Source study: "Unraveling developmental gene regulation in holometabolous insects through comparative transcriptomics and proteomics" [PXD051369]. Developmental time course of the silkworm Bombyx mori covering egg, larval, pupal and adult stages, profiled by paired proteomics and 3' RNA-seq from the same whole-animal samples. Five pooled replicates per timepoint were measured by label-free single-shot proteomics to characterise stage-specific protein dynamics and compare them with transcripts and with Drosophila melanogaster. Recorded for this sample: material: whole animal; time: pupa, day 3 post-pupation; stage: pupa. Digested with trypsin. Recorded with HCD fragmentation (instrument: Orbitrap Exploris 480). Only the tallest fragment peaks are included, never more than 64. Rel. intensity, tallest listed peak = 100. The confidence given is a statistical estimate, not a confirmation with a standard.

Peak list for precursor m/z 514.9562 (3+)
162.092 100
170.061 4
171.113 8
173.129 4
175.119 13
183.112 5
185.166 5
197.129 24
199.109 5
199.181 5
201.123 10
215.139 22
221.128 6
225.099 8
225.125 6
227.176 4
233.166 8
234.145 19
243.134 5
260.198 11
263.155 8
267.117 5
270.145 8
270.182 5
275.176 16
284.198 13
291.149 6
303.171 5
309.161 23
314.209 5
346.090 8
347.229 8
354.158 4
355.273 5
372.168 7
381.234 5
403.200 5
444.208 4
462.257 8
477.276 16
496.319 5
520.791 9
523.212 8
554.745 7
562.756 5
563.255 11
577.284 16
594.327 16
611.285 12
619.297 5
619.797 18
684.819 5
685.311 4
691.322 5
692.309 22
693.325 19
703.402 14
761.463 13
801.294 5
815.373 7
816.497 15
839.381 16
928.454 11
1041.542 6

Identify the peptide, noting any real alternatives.
ELIFSHLTDNIIK
How sure: 99%
Not ruled out: none found

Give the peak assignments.
215.139,a2
225.125,b2-18
243.134,b2
260.198,y2
355.273,y3-18
462.257,b8-18^2+
477.276,y8^2+
520.791,y9^2+
577.284,b10-17^2+
594.327,y10^2+
703.402,y6